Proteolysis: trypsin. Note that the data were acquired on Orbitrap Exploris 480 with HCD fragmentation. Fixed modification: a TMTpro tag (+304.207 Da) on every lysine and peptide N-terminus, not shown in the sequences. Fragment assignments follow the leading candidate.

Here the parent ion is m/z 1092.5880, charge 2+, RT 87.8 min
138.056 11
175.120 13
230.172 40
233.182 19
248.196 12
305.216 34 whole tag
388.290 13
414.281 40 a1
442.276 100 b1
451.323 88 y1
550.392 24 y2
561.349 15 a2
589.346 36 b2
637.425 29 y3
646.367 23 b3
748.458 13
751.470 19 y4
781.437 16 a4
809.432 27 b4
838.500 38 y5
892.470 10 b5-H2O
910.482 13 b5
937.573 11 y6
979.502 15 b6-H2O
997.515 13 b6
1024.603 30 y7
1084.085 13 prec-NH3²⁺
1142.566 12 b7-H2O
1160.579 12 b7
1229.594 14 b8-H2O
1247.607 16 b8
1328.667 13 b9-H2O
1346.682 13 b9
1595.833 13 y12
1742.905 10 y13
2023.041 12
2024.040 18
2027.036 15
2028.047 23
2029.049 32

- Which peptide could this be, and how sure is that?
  {"HFGYTSYSVSNSVK": 0.99}

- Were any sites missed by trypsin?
  No missed cleavages.

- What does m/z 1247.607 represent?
  You are looking at b8 at m/z 1247.607, which corresponds to the first 8 residues (HFGYTSYS), charge 1+.